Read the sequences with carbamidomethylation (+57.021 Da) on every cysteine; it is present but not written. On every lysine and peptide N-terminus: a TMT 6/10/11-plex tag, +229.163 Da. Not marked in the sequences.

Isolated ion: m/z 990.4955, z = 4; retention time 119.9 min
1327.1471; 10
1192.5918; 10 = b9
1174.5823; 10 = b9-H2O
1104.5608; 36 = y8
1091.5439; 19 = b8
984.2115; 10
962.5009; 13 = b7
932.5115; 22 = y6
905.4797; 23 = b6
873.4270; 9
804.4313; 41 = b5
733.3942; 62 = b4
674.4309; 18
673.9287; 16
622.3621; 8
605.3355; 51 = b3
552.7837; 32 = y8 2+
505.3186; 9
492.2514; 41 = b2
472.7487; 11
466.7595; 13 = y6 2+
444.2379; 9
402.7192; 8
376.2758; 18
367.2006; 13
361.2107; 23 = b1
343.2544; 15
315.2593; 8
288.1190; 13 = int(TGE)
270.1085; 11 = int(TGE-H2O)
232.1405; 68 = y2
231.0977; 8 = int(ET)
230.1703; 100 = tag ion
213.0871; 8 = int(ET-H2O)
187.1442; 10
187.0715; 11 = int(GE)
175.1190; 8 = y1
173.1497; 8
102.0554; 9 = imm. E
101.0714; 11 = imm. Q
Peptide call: MMLQATGETITEDDIEELMKDGDKNNDGR with an M+2 precursor (confidence 90%)
Modified residues: only the fixed ones
Chemical formula: C155[13C]12H277N40[15N]3O60S3
Monoisotopic mass: 3955.9422 Da
Intensity explained: 78%
Protein: Troponin C, slow skeletal and cardiac muscles (Tnnc1, P19123)
Position in protein: 119-147
Taxon: Mus musculus
Precursor neutral mass: 3957.953 Da (M+2 peak)

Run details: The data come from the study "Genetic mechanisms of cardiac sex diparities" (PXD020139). Source organism: Mus musculus. Sample conditions: material: heart; mixed conditions: sexes and strains or genotypes in one TMT set; fraction: 3. The digestion used trypsin. Instrument: Q Exactive HF (fragmentation by HCD).